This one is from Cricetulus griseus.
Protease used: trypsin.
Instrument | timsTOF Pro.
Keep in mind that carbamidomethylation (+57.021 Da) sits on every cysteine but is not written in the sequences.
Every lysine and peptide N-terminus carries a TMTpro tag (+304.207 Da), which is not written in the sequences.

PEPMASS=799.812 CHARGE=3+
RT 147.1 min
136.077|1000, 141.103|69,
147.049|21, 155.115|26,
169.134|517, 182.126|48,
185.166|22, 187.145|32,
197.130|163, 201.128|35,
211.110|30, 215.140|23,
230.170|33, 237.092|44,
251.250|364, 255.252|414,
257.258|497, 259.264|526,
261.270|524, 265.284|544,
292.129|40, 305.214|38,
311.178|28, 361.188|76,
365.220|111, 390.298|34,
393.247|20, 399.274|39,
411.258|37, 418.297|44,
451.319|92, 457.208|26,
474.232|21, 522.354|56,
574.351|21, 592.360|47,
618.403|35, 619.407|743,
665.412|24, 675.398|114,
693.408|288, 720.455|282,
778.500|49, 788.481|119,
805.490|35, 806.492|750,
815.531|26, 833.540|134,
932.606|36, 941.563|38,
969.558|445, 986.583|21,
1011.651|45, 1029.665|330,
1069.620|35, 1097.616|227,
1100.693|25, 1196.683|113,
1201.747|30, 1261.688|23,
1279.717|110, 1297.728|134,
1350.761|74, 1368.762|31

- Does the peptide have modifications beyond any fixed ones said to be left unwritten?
  No modification to report.

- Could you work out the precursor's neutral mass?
  (m/z − 1.00728) × 3 = 2396.414 Da.

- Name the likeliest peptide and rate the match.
  ISSTLYQVTAPVLTPAK
Estimated probability: 99%

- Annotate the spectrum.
  136.077 = imm(Y), 806.492 = b5, 619.407 = y3, 969.558 = b6, 1029.665 = y7, 693.408 = b4, 720.455 = y4, 1097.616 = b7, 833.540 = y5, 1297.728 = b9, 788.481 = b5-H2O, 675.398 = b4-H2O, 1196.683 = b8, 1279.717 = b9-H2O, 451.319 = y1, 1350.761 = b10-H2O, 522.354 = y2, 778.500 = a5, 592.360 = b3, 1011.651 = y7-H2O, 418.297 = b1, 292.129 = int(YQ), 941.563 = a6, 305.214 = tag ion, 411.258 = int(PVLT), 932.606 = y6, 1069.620 = a7, 390.298 = a1, 187.145 = int(TL-CO), 1368.762 = b10, 1201.747 = y9, 815.531 = y5-H2O, 1100.693 = y8, 665.412 = a4, 215.140 = int(TL), 574.351 = b3-H2O